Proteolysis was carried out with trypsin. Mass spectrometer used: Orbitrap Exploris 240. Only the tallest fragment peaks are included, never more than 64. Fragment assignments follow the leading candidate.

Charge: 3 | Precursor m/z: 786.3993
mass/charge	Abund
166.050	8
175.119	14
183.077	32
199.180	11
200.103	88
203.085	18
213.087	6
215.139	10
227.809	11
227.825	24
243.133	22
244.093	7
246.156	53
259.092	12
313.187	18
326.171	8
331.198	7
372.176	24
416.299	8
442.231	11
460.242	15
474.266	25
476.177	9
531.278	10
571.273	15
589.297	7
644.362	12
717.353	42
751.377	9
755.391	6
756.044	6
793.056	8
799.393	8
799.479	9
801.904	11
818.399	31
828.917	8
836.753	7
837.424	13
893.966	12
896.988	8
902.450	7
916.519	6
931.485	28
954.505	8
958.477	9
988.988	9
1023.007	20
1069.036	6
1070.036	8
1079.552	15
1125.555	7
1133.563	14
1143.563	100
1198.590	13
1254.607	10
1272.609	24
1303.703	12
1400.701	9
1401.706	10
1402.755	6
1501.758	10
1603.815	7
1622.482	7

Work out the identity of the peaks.
- y_1 +R, 175.119
- y_2 +A, 246.156
- y_4 +LD, 474.266
- y_5 +D, 589.297
- y_7 +GA, 717.353
- y_8 +T, 818.399
- y_9 +L, 931.485
- y_11 +PD, 1143.563
- y_12 +E, 1272.609
- y_13 +K, 1400.701
- y_14 +T, 1501.758
- y_14²⁺, 751.377
- y_15²⁺ +T, 801.904
- y_16²⁺ +A, 837.424
- y_17²⁺ +I, 893.966
- y_18²⁺ +E, 958.477
- y_19²⁺ +E, 1023.007
- y_20²⁺ +L, 1079.552
- b_2 +AQ, 200.103
- b_3 +L, 313.187
- b_4 +E, 442.231
- b_5 +E, 571.273
- b_7 +IA, 755.391
- y_11-H2O, 1125.555
- y_12-H2O, 1254.607
- y_16-NH3²⁺, 828.917
- b_2-NH3, 183.077
- int. PD, 213.087
- int. LT, 215.139
- int. LE, 243.133
- int. GAD, 244.093
- int. EE, 259.092
- int. PDL, 326.171
- int. TTK, 331.198
- int. LEE, 372.176
- int. TTKE, 460.242
- y_13 13C, 1401.706

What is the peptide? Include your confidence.
AQLEEIATTKEPDLTGADLDAR
P(correct): 0.99